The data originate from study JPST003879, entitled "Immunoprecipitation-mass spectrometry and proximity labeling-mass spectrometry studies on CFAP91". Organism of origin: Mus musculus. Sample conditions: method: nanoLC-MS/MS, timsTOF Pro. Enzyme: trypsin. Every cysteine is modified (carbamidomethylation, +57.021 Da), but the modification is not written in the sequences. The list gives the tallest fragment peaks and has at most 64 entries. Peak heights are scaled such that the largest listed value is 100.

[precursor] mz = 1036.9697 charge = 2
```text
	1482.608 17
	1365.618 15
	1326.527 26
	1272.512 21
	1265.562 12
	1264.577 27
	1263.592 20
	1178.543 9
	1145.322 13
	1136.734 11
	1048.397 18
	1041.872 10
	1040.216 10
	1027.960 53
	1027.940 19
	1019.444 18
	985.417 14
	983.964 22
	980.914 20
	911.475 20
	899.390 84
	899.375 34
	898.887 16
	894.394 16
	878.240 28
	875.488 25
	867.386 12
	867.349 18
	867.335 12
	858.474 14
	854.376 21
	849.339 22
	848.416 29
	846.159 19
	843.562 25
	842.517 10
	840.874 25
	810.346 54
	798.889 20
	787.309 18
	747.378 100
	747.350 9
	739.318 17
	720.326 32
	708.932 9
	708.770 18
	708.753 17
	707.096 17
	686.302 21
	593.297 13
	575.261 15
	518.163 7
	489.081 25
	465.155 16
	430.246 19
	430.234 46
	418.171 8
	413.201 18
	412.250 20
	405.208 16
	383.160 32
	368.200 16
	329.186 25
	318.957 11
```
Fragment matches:
329.186	y3
430.246	y4
593.297	y5
747.378	y7
848.416	y8
1263.592	y12
898.887	y17^2
405.208	b3
810.346	b7
867.349	b8
1326.527	b12
849.339	b8-H2O
1027.960	parent-H2O^2
Best candidate: LYQSGCTGPTCTPGYTPGR, high, 90%
Elemental formula: C87H133N25O30S2
Theoretical neutral mass: 2071.9092 Da
Precursor error: +7.6 ppm
Matched intensity: 29%
Neutral mass: 2071.925 Da